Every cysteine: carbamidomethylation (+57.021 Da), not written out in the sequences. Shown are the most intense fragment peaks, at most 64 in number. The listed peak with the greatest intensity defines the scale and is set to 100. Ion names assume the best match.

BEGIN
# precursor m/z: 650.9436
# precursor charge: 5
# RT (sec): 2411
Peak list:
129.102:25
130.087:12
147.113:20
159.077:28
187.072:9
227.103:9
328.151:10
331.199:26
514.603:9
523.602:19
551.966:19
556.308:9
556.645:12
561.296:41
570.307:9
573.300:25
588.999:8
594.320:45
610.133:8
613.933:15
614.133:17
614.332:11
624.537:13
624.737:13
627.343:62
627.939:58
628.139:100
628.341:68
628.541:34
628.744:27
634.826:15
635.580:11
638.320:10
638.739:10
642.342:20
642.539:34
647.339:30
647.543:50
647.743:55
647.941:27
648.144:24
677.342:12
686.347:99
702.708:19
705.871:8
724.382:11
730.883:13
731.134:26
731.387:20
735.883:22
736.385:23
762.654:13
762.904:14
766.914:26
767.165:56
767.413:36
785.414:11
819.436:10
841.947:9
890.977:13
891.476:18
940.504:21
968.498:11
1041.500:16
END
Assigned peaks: 147.11 = y1 +K, 331.20 = y3 +PS, 819.44 = y8, 573.30 = y11²⁺ +TPQ, 686.35 = y13²⁺ +PE, 735.88 = y14²⁺ +V, 785.41 = y15²⁺ +V, 627.94 = y29⁵⁺, 187.07 = b2 +DA, 523.60 = b14³⁺, 561.30 = b15³⁺ +L, 890.98 = b16²⁺ +V, 594.32 = b16³⁺, 940.50 = b17²⁺ +V, 627.34 = b17³⁺, 702.71 = b19³⁺ +PE, 736.39 = b20³⁺ +T, 129.10 = y1-H2O, 130.09 = y1-NH3, 677.34 = y13-H2O²⁺, 159.08 = a2, 647.34 = parent-H2O⁵⁺, 647.54 = parent-NH3⁵⁺, 328.15 = internal-PET, 628.14 = y29⁵⁺+i, 628.34 = y29⁵⁺+2i, 628.54 = y29⁵⁺+3i, 647.74 = parent-NH3⁵⁺+i, 647.94 = parent-NH3⁵⁺+2i, 648.14 = parent-NH3⁵⁺+3i, 891.48 = b16²⁺+i
Plausible peptides:
1) DAPTPSRRTRSSQQLVVPETPQRSSGTPSK, 0.90
Mods: none
Molecular formula: C134H228N46O48
Calculated monoisotopic mass: 3249.6814 Da
Error: +0.1 ppm
Backbone bonds with an ion: 11 of 29
From protein: DNA replication licensing factor MCM4 (LOC113503128, A0A7E5WIZ7)
Protein positions: 15-44
Taxon: Trichoplusia ni
Residues whose order the peaks leave open: P3-Q14, P18-E19, P21-Q22, R23-T27, P28-S29

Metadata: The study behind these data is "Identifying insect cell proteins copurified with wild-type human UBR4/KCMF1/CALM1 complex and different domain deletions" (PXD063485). Sample origin: Trichoplusia ni. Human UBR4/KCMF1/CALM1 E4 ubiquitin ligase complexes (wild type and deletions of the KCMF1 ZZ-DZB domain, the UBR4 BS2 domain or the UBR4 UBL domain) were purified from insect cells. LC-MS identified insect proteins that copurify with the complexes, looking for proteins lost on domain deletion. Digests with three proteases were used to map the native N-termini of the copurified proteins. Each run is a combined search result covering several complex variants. The sample: strain: High Five cells; material: purified recombinant human UBR4/KCMF1/CALM1 complex with copurified insect proteins; extract: HisTrap affinity and size-exclusion purification. The protein sample was treated with Asp-N for digestion. Acquired on Orbitrap Exploris 480 with HCD.